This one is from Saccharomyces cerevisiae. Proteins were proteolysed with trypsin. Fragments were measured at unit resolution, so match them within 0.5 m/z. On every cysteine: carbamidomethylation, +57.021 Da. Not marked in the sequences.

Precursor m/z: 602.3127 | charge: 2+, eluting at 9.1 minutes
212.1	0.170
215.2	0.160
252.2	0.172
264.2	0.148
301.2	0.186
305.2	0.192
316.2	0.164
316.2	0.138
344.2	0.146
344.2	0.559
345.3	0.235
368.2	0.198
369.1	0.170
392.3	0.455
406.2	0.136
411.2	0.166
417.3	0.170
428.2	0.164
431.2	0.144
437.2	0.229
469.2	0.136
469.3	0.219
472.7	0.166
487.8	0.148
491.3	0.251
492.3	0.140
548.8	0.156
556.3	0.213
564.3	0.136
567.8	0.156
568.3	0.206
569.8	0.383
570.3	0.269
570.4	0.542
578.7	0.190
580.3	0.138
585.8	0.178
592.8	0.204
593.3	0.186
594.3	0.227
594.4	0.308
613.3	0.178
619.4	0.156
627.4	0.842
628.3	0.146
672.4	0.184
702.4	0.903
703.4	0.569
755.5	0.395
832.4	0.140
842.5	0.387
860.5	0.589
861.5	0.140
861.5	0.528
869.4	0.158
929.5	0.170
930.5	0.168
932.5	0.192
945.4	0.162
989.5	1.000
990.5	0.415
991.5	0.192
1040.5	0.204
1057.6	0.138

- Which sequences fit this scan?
  1) TIESAPNVSSAK (99%)

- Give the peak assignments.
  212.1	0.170 unknown
215.2	0.160 b(2)
252.2	0.172 unknown
264.2	0.148 unknown
301.2	0.186 unknown
305.2	0.192 y(3)
316.2	0.164 a(3)
316.2	0.138 unknown
344.2	0.146 unknown
344.2	0.559 b(3)
345.3	0.235 unknown
368.2	0.198 unknown
369.1	0.170 unknown
392.3	0.455 y(4)
406.2	0.136 unknown
411.2	0.166 unknown
417.3	0.170 unknown
428.2	0.164 unknown
431.2	0.144 b(4)
437.2	0.229 unknown
469.2	0.136 unknown
469.3	0.219 unknown
472.7	0.166 unknown
487.8	0.148 unknown
491.3	0.251 y(5)
492.3	0.140 unknown
548.8	0.156 unknown
556.3	0.213 unknown
564.3	0.136 unknown
567.8	0.156 unknown
568.3	0.206 unknown
569.8	0.383 unknown
570.3	0.269 unknown
570.4	0.542 unknown
578.7	0.190 unknown
580.3	0.138 unknown
585.8	0.178 unknown
592.8	0.204 unknown
593.3	0.186 p-H2O 2+
594.3	0.227 unknown
594.4	0.308 unknown
613.3	0.178 unknown
619.4	0.156 unknown
627.4	0.842 unknown
628.3	0.146 unknown
672.4	0.184 unknown
702.4	0.903 y(7)
703.4	0.569 unknown
755.5	0.395 unknown
832.4	0.140 unknown
842.5	0.387 unknown
860.5	0.589 y(9)
861.5	0.140 y(9) M+1
861.5	0.528 unknown
869.4	0.158 unknown
929.5	0.170 unknown
930.5	0.168 unknown
932.5	0.192 unknown
945.4	0.162 unknown
989.5	1.000 y(10)
990.5	0.415 y(10) M+1
991.5	0.192 unknown
1040.5	0.204 b(11)-NH3
1057.6	0.138 b(11)